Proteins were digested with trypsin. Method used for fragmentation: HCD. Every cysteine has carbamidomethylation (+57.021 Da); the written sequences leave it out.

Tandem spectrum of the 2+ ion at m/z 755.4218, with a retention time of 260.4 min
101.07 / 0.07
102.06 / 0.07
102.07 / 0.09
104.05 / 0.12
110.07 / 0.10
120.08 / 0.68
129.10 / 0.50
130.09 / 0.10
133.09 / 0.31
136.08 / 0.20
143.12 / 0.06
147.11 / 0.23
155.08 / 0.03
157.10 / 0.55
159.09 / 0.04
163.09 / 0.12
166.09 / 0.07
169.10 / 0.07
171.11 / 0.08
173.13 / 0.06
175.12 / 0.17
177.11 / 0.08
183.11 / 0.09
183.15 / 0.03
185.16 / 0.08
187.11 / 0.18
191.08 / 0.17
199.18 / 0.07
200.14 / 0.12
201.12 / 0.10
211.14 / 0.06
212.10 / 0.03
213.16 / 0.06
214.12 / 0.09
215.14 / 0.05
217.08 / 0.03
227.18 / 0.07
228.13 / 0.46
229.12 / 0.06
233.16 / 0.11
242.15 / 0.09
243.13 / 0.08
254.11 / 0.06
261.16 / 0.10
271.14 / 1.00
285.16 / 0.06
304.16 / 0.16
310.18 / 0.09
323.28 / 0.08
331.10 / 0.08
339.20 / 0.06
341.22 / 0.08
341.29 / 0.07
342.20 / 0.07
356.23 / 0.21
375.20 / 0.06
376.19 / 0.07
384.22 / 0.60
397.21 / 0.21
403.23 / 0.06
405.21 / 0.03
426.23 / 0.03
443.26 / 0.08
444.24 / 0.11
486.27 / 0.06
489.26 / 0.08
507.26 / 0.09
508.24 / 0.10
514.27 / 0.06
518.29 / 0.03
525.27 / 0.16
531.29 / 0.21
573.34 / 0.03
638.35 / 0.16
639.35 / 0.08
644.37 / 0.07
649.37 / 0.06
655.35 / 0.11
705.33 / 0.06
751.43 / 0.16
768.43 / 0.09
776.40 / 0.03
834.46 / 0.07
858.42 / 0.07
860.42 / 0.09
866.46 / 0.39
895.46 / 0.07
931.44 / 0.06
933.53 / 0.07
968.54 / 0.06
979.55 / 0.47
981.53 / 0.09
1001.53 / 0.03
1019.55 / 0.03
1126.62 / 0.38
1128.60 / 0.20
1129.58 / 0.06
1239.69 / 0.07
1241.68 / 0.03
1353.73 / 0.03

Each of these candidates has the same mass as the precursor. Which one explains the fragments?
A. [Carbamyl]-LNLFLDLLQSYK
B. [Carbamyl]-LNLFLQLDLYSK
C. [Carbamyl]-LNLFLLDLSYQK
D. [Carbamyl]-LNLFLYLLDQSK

Option: A; peptide: [Carbamyl]-LNLFLDLLQSYK. Matched b and y ion counts: 16 for A, 12 for B, 13 for C and 11 for D.

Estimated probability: 0.99
Assigned peaks:
| m/z | ion |
|---|---|
| 101.07 | immonium Q |
| 120.08 | immonium F |
| 129.10 | a1 |
| 130.09 | y1-NH3 |
| 136.08 | immonium Y |
| 147.11 | y1 |
| 157.10 | b1 |
| 199.18 | int(LL-CO) |
| 200.14 | int(NL-CO) |
| 201.12 | int(LD-CO) |
| 227.18 | int(LL) |
| 228.13 | int(NL) |
| 229.12 | int(LD) |
| 233.16 | int(LF-CO) |
| 242.15 | int(LQ) |
| 254.11 | b2-NH3 |
| 261.16 | int(LF) |
| 271.14 | b2 |
| 310.18 | y2 |
| 342.20 | int(LDL) |
| 356.23 | a3 |
| 375.20 | int(NLF) |
| 376.19 | int(FLD) |
| 384.22 | b3 |
| 397.21 | y3 |
| 507.26 | y4-H2O |
| 508.24 | y4-NH3 |
| 514.27 | b4-NH3 |
| 525.27 | y4 |
| 531.29 | b4 |
| 638.35 | y5 |
| 644.37 | b5 |
| 751.43 | y6 |
| 866.46 | y7 |
| 968.54 | b8-NH3 |
| 979.55 | y8 |
| 1126.62 | y9 |
| 1239.69 | y10 |
| 1353.73 | y11 |